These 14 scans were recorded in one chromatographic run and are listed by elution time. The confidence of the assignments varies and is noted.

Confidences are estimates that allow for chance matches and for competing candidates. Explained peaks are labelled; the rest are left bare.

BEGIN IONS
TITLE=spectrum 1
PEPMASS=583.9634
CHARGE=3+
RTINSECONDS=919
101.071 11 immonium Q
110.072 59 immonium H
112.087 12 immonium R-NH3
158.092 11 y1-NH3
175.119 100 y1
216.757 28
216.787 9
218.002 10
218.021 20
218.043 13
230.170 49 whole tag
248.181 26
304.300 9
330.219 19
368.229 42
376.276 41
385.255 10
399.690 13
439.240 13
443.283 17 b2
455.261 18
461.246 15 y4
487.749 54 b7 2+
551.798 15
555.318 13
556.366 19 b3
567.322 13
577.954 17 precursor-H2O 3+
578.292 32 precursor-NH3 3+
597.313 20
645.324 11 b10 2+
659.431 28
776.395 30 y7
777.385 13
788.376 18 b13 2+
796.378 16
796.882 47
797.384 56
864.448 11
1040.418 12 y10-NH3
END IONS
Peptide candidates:
- (+229.16)-NVIHGSDSVESAQR, carrying a sodium ion in place of a proton (+21.982 Da) at an undetermined site | 40%

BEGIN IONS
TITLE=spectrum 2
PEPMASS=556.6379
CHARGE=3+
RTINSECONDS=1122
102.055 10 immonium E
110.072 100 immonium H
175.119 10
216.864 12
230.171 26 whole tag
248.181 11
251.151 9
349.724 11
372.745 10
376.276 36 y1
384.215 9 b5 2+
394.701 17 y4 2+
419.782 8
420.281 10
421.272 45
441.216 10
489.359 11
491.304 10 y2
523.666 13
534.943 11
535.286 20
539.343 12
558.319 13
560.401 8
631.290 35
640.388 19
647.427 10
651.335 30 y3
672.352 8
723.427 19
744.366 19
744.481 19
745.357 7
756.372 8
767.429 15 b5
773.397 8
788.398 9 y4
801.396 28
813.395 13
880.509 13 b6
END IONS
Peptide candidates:
- (+229.16)-AHLSELHC(+57.02)DK(+229.16) | 99%

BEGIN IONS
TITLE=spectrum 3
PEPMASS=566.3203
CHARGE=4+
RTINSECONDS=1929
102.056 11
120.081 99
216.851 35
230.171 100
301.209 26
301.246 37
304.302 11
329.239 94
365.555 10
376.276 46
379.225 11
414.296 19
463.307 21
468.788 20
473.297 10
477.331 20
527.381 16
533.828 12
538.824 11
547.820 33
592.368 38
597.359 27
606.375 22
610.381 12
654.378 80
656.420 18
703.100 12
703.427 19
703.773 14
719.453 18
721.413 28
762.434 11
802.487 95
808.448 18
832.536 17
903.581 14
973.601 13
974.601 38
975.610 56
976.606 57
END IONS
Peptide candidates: none found

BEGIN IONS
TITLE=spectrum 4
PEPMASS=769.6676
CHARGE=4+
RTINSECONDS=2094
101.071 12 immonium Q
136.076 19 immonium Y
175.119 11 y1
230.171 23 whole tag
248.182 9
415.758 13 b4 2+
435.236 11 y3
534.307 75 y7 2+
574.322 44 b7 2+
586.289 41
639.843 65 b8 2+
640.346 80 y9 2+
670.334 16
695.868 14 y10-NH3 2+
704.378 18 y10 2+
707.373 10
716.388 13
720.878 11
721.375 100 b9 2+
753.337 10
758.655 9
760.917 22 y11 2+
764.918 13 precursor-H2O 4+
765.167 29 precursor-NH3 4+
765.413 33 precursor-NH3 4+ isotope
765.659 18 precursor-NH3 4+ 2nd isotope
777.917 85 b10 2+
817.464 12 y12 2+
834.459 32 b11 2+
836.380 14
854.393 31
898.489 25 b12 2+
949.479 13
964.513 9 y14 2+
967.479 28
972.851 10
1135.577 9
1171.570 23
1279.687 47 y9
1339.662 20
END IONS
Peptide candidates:
- (+229.16)-K(+229.16)GGETSEMYLIQPDTSSK(+229.16)PYR picked at isotope +1 | 99%

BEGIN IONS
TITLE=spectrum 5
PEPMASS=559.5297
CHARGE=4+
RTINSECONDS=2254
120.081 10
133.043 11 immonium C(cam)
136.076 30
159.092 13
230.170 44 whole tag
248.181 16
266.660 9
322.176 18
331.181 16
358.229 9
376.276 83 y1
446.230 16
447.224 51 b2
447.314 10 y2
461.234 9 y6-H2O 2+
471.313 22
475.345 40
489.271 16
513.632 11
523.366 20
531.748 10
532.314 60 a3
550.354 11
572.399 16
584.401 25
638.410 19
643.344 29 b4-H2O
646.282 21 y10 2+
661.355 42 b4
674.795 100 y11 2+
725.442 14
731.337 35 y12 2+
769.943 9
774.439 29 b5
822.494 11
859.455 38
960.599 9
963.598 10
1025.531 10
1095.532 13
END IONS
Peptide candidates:
- (+229.16)-GC(+57.02)ITIIGGGDTATC(+57.02)C(+57.02)AK(+229.16) and a sodium ion in place of a proton (+21.982 Da), position not fixed by the fragments | 40%

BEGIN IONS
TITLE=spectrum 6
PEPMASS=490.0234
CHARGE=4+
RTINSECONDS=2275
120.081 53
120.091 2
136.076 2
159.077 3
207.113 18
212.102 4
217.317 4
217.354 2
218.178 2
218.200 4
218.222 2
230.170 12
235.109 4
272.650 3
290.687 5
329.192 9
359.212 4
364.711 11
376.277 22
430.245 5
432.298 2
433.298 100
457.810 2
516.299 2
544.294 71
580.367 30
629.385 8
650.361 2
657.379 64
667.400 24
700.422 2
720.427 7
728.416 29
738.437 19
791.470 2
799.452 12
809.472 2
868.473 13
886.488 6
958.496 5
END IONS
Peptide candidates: not identified

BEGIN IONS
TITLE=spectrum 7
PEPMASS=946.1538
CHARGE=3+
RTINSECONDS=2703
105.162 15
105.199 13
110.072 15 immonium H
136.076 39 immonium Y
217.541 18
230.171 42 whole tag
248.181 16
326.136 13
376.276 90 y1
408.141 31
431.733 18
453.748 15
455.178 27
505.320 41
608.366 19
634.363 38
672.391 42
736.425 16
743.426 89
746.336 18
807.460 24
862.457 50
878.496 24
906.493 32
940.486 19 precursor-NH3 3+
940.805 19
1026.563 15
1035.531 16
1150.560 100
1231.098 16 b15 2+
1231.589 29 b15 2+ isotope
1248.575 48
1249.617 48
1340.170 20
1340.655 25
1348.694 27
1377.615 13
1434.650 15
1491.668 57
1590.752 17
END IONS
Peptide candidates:
- (+229.16)-EK(+229.16)YQEEFEHFQQELDK(+229.16) plus a sodium ion in place of a proton (+21.982 Da), site not determined | 35%

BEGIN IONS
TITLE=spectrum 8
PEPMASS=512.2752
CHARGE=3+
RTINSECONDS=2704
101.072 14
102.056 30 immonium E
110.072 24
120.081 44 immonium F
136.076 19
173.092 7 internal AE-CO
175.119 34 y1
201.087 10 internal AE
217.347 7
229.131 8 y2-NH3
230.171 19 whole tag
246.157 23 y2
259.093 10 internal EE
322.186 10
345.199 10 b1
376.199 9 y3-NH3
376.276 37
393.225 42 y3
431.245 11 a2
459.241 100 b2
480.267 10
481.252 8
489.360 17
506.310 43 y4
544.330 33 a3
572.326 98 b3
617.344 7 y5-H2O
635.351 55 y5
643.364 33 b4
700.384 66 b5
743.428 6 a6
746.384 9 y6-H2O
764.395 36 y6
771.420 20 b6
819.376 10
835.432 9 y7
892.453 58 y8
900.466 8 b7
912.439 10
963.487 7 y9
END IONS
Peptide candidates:
- (+229.16)-N(+0.98)NLAGAEELFAR | 95%
- (+229.16)-NN(+0.98)LAGAEELFAR | 5%

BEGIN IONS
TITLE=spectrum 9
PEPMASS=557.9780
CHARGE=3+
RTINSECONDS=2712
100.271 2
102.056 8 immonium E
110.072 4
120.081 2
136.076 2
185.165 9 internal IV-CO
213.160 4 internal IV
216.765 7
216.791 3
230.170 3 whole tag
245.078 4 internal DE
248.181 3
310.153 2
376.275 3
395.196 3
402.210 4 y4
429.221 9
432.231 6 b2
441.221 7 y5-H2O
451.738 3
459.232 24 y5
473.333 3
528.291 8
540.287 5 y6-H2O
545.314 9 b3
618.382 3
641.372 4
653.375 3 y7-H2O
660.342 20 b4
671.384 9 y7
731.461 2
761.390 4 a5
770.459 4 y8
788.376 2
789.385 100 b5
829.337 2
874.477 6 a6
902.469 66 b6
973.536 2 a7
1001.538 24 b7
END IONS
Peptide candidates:
- (+229.16)-SDIDEIVLVGGST(-18.01)R | 55%
- (+229.16)-SDIDEIVLVGGS(-18.01)TR | 30%

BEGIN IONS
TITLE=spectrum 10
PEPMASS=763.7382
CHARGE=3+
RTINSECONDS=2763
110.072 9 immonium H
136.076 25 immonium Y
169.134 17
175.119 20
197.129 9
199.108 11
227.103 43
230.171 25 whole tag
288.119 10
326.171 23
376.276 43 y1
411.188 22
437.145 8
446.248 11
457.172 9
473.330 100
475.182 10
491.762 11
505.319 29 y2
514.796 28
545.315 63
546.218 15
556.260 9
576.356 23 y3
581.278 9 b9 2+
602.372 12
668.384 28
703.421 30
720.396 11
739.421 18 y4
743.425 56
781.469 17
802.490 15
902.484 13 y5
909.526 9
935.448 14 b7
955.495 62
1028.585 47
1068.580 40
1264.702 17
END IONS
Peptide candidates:
- RHPYFYAPELLYYAEK(+229.16) | 90%

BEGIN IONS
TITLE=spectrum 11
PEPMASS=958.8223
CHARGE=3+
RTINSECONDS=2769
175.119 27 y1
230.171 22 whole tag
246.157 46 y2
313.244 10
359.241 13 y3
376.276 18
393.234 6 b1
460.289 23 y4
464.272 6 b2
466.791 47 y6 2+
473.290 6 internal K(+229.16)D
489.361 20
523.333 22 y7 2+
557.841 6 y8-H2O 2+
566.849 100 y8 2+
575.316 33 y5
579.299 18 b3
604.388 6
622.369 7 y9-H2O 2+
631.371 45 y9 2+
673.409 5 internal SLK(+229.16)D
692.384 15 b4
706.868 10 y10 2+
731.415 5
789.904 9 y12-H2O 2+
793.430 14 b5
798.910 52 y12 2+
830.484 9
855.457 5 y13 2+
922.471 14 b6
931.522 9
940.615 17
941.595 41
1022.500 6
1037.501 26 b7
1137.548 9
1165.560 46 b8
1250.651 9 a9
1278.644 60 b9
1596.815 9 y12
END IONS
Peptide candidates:
- (+229.16)-YADLTEDQLPSC(+47.98)ESLK(+229.16)DTIAR | 85%

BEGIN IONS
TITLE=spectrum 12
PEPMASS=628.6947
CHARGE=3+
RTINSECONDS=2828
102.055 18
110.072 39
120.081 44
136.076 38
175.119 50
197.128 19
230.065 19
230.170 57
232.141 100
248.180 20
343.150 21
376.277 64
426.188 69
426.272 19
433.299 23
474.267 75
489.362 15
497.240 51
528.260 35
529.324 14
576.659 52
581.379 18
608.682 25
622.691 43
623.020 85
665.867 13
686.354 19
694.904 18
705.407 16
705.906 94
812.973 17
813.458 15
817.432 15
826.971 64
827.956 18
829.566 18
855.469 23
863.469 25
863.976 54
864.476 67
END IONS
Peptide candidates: not identified

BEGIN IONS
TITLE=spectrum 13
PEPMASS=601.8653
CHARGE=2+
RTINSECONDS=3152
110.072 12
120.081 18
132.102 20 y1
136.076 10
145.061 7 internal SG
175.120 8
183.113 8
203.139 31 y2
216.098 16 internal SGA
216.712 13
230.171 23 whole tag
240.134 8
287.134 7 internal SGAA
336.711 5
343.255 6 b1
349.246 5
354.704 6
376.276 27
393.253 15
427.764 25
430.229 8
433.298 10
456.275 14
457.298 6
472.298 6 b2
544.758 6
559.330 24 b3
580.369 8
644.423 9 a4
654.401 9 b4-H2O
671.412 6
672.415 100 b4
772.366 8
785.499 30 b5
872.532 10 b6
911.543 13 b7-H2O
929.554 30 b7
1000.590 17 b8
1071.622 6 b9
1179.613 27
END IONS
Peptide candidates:
- (+229.16)-LESIISGAAL | 99%

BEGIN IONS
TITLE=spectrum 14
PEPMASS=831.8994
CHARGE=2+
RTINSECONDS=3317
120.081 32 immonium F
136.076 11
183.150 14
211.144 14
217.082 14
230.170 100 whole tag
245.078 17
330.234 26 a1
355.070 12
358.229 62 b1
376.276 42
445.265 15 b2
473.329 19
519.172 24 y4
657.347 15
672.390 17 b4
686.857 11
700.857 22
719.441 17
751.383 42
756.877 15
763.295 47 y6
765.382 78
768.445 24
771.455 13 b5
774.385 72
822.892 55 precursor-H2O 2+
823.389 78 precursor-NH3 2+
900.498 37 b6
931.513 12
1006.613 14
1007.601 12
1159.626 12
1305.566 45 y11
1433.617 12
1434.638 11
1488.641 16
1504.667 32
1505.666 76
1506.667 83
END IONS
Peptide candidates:
- (+229.16)-QSNLVEMIFSED + a sodium ion in place of a proton (+21.982 Da) (site open) | 90%

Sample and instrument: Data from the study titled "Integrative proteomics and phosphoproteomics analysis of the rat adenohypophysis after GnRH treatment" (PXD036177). The sample analysed here came from Rattus norvegicus. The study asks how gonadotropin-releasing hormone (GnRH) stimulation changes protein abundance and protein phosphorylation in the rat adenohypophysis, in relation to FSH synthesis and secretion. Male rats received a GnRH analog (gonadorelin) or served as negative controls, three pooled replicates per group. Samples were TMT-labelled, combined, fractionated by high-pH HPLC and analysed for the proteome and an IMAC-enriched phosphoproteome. Sample details: material: adenohypophysis; multiplexed conditions: negative control and GnRH (gonadorelin) treated. The protease here was trypsin. Which instrument and fragmentation? Q Exactive HF and HCD.